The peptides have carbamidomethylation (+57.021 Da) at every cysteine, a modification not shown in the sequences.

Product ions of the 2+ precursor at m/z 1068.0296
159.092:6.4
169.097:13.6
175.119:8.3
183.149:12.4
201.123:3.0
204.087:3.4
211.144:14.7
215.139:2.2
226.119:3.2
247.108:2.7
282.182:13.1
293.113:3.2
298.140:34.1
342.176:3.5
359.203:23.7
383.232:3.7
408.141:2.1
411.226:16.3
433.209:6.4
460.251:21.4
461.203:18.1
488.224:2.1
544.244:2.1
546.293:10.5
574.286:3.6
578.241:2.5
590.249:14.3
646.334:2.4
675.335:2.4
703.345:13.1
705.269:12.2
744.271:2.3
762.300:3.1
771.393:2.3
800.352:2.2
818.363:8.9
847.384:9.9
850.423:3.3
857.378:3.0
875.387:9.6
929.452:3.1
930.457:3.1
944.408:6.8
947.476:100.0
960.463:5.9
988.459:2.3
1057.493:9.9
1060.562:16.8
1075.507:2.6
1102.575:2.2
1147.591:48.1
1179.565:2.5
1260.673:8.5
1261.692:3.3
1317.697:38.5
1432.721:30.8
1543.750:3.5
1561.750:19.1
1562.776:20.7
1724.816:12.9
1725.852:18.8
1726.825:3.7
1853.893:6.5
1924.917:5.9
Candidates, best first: {"LPAEYEDGLSLPFGWTPSR": 0.99}
Modified residues: none; Chemical formula: C99H143N23O30; Calculated monoisotopic mass: 2134.0371 Da; Share of listed intensity explained: 85%; From protein: Eosinophil peroxidase (EPX, P11678); Position in protein: 171-189; Measured neutral mass: 2134.045 Da; Residues the ladder does not order: L1-P2, E6-D7, P17-S18
Annotated peaks: 947.476 (y8); 1147.591 (y10); 1317.697 (y12); 298.140 (int PAE); 1432.721 (b13); 359.203 (y3); 460.251 (y4); 1561.750 (y14); 461.203 (int PAEY); 1060.562 (y9); 411.226 (b4); 211.144 (b2); 590.249 (int PAEYE); 169.097 (int PA); 703.345 (y6); 282.182 (b3); 1724.816 (y15); 183.149 (a2); 546.293 (a5); 1057.493 (b10-18); 847.384 (a8); 875.387 (b8); 818.363 (b7); 1260.673 (y11); 175.119 (y1); 1853.893 (y16); 159.092 (immonium W); 960.463 (a9); 1924.917 (y17); 383.232 (a4); 574.286 (b5); 342.176 (y3-17); 1543.750 (y14-18); 850.423 (y7); 293.113 (int EY); 930.457 (y8-17); 929.452 (y8-18); 857.378 (b8-18); 201.123 (int LS); 1075.507 (b10); 646.334 (y5); 988.459 (b9); 800.352 (b7-18); 408.141 (int YED)

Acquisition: Taxon: Homo sapiens. Recorded for this sample: material: colon mucosa biopsy (sigmoid); clinical group: ulcerative colitis (non-inflamed tissue); method: nanoLC C18, Q Exactive Plus, positive DDA, label-free. Tandem mass spectra were obtained by HCD.